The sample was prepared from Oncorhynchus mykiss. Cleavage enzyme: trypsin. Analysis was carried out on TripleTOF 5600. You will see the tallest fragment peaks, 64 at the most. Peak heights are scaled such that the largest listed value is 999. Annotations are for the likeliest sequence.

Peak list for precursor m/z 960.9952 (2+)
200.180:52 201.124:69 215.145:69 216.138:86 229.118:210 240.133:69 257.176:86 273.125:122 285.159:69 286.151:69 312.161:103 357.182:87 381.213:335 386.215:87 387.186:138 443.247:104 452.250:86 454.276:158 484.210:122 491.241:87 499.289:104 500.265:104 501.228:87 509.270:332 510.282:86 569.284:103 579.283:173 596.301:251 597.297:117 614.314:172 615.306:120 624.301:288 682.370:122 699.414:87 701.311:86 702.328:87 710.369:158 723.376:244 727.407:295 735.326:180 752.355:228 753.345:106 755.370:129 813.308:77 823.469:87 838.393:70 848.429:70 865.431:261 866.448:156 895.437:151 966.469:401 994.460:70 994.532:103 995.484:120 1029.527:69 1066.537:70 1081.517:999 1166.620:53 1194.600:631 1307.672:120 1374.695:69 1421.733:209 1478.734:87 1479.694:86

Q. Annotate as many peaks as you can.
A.
- 201.124: a2
- 216.138: y2-H2O
- 229.118: b2
- 381.213: y3
- 387.186: internal-DLTG
- 443.247: b4
- 452.250: y4
- 500.265: b5
- 509.270: y5
- 596.301: b6-H2O
- 597.297: b6-NH3
- 614.314: b6
- 624.301: y6
- 710.369: b7-NH3
- 727.407: b7
- 735.326: y7-NH3
- 752.355: y7
- 823.469: b8-NH3
- 848.429: y8-NH3
- 865.431: y8
- 895.437: y17-H2O^2+
- 1081.517: y10
- 1194.600: y11
- 1307.672: y12
- 1421.733: y13
- 1478.734: y14

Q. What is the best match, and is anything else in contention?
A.
#1 IDLTGNLISEIQDGAFSK 0.99